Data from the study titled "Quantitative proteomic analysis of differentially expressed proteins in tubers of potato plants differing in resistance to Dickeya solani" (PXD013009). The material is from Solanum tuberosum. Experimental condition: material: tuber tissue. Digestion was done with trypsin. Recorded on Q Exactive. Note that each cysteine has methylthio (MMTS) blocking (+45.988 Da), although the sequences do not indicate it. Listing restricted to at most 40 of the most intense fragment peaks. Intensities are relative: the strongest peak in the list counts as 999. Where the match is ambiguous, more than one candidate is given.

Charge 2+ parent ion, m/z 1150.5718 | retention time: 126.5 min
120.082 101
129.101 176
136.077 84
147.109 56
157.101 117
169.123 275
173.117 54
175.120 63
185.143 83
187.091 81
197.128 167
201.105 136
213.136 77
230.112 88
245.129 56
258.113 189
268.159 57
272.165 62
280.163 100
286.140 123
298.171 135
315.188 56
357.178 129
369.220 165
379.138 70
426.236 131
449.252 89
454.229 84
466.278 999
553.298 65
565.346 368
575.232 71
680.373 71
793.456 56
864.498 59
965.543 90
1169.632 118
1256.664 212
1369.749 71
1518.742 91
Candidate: VGEAPVTQCISGFTALDVPPPR
Assignment confidence: 0.99
Modifications: only the fixed ones
Elemental formula: C101H162N26O31S2
Calculated mass: 2299.1341 Da
Explained intensity: 65%
Residues the ladder does not order: V1-E3, T7-Q8, G12-F13
Ion assignments:
- 120.082: imm F
- 129.101: a2
- 175.120: y1
- 197.128: int PV
- 230.112: int TQ
- 286.140: b3
- 357.178: b4
- 426.236: a5
- 449.252: y4-NH3
- 454.229: b5
- 466.278: y4
- 553.298: b6
- 565.346: y5
- 575.232: int PVTQC
- 680.373: y6
- 793.456: y7
- 864.498: y8
- 965.543: y9
- 1169.632: y11
- 1256.664: y12
- 1369.749: y13
- 1518.742: y14